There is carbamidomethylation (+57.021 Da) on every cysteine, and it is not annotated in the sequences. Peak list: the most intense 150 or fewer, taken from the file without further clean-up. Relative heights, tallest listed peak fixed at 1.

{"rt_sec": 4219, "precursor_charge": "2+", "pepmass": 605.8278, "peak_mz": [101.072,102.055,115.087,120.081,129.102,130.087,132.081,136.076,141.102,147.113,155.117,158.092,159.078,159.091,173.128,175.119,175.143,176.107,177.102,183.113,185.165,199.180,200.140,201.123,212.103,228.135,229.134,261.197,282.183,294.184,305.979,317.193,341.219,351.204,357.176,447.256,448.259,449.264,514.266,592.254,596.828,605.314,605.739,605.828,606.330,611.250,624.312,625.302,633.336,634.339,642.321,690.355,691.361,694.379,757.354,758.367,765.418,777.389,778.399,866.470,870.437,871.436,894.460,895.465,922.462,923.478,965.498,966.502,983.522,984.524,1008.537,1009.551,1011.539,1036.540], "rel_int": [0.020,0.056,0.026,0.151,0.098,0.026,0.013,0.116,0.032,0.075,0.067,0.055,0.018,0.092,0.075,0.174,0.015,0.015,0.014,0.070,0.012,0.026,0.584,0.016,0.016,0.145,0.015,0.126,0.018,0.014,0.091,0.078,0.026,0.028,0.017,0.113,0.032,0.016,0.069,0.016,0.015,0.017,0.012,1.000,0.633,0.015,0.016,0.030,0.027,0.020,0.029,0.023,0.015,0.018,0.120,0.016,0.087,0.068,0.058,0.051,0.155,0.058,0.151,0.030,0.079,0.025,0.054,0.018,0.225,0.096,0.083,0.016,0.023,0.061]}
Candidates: {"NIILDQYGFK": 0.99}
Molecular formula: C57H87N13O16; Share of listed intensity explained: 62%; Organism: Clostridioides difficile; Neutral mass: 1209.641 Da; Stretches of unproven order: N1-I2
Interpreted peaks: y1 at 147.113, y2 at 294.184, y3 at 351.204, y4 at 514.266, y5 at 642.321, y6 at 757.354, y7 at 870.437, y8 at 983.522, b2 at 228.135, b3 at 341.219, y1-H2O at 129.102, y1-NH3 at 130.087, y5-NH3 at 625.302, a2 at 200.140, p-H2O++ at 596.828, p++ at 605.828, internal-LDQ at 357.176, Imm-Q at 101.072, Imm-F at 120.081, Imm-Y at 136.076, p++ isotope at 606.330, y7 isotope at 871.436, y8 isotope at 984.524

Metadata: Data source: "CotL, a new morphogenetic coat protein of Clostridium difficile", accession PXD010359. Taxon: Clostridioides difficile 630. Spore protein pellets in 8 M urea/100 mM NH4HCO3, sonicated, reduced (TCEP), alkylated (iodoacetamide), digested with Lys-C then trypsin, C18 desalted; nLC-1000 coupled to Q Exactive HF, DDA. Sample details: strain: 630; material: spores; extract: total spore proteins, urea 8 M. Peptides were generated by digestion with trypsin. Fragment spectra were generated by HCD and measured on Q Exactive HF.